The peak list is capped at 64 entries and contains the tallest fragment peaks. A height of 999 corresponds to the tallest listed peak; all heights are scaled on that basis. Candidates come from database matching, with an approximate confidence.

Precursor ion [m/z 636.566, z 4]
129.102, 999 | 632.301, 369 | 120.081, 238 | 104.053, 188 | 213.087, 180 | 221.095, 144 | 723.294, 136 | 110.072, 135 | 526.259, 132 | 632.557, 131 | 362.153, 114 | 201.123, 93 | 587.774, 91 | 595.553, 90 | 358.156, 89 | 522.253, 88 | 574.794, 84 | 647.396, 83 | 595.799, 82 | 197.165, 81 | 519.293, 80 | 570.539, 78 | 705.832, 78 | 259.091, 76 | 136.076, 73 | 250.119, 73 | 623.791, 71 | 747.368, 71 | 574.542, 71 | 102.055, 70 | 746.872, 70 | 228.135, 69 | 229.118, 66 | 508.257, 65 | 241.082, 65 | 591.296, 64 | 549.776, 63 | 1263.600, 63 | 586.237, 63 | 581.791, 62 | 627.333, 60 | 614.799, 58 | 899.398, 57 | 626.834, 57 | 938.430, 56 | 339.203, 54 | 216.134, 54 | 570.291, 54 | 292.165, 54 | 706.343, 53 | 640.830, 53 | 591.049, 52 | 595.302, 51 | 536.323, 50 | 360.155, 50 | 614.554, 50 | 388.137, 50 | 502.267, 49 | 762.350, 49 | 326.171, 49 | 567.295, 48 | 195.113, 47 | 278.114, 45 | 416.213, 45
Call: KLNYKVEEEFPDLSKHNNHMA
Certainty: 99%
Modifications: none; Molecular formula: C112H171N31O35S; Theoretical neutral mass: 2542.2275 Da
Peak identities: 221.095 (y2 +MA), 358.156 (y3 +H), 586.237 (y5 +NN), 723.294 (y6 +H), 362.153 (y6(2+)), 938.430 (y8 +SK), 526.259 (y9(2+) +L), 1263.600 (y11 +PD), 632.301 (y11(2+)), 705.832 (y12(2+) +F), 899.398 (y15(2+) +EEE), 519.293 (b4), 647.396 (b5 +K), 567.295 (b9(2+)), 640.830 (b10(2+) +F), 746.872 (b12(2+) +PD), 623.791 (y11-NH3(2+)), 339.203 (b3-NH3), 502.267 (b4-NH3), 326.171 (int. PDL), 360.155 (int. FPD), 388.137 (int. EEE), 102.055 (imm. E), 104.053 (imm. M), 110.072 (imm. H), 120.081 (imm. F), 136.076 (imm. Y), 747.368 (b12(2+) isotope)

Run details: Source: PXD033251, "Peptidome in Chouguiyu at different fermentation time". Source organism: Siniperca chuatsi. The study profiles the peptidome of Chouguiyu, a traditional fermented mandarin fish, after 0, 4 and 8 days of fermentation, with three samples per time point. It aims to identify ACE inhibitory peptides, their precursor proteins, and the microbes whose proteases may form them. The sample: material: fermented fish (Chouguiyu); treatment: spontaneous fermentation; time: 8 days fermentation; extract: peptide extract (0.01 M HCl, ethanol deproteinised). Enzyme field: none; sample not digested. Spectra were acquired by HCD fragmentation; the instrument was Q Exactive HF.